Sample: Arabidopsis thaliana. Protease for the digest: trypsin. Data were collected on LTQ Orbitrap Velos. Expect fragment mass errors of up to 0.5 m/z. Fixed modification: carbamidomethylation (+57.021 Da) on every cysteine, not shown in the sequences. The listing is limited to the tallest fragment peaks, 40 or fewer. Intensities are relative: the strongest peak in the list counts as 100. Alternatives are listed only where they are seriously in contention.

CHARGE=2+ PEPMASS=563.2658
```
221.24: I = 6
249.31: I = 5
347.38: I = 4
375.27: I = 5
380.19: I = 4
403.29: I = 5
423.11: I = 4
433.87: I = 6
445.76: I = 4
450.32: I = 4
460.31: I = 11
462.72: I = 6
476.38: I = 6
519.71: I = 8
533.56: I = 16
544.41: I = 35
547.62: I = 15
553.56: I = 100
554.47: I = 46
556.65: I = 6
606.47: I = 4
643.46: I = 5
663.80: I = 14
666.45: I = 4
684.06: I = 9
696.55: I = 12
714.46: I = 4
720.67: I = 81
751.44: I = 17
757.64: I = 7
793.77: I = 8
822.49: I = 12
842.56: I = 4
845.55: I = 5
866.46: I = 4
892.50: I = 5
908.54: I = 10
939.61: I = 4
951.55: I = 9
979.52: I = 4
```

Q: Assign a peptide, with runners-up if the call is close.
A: SSEAWSMISK
Assignment confidence: very strong

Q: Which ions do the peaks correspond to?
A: y3 +ISK = 347.38, y6 +WSM = 751.44, y7 +A = 822.49, y8 +E = 951.55, y8^2 = 476.38, b4 = 375.27, b8 = 892.50, b9 +S = 979.52, y4-H2O = 460.31

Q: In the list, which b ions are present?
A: b4, b8 and b9.

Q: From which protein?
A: Vesicle-associated protein 1-3 (PVA13, Q84WW5), residues 174 to 183; number of other genes with the same peptide: 2.

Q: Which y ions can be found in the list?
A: y3, y6, y7 and y8.

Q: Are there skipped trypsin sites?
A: None.